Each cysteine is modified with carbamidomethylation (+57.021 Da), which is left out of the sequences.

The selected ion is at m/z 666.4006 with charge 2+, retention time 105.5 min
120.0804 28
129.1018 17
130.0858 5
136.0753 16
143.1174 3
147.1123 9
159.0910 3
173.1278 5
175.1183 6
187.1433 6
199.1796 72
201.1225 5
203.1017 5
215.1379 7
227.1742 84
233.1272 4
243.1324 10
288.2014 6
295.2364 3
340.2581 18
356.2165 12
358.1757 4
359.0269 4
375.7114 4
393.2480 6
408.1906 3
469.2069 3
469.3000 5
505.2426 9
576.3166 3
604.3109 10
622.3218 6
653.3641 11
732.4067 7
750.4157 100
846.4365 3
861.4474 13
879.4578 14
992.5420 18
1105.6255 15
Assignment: ILILEPPYFVK - 99%
Elemental formula: C68H106N12O15
Mass error: -2.6 ppm
Explained intensity: 87%
Cleavages seen: 7 of 10
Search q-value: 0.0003
From protein: Titin (Ttn, A2ASS6)
Protein positions: 8843-8853
Organism: Mus musculus
Fragment assignments: F immonium = 120.08; y(1)-H2O = 129.10; y(1)-NH3 = 130.09; Y immonium = 136.08; y(1) = 147.11; a(2) = 199.18; int(LE-CO) = 215.14; b(2) = 227.17; int(LE) = 243.13; b(3) = 340.26; int(ILE) = 356.22; int(PPY) = 358.18; y(6) 2+ = 375.71; y(3) = 393.25; int(PYF) = 408.19; int(LILE) = 469.30; int(PPYF) = 505.24; int(PPYFV) = 604.31; y(5) = 653.36; y(6) = 750.42; y(7)-H2O = 861.45; y(7) = 879.46; y(8) = 992.54; y(9) = 1105.63

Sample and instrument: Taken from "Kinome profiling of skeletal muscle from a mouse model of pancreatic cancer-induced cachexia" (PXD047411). This sample is of Mus musculus origin. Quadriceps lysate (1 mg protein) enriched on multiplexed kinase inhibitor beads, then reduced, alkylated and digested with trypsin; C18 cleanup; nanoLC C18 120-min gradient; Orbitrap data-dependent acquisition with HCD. Sample conditions: strain: C57BL/6J; material: quadriceps muscle; extract: multiplexed kinase inhibitor bead enrichment. For digestion, trypsin was used. Acquisition details: instrument Q Exactive HF, fragmentation HCD.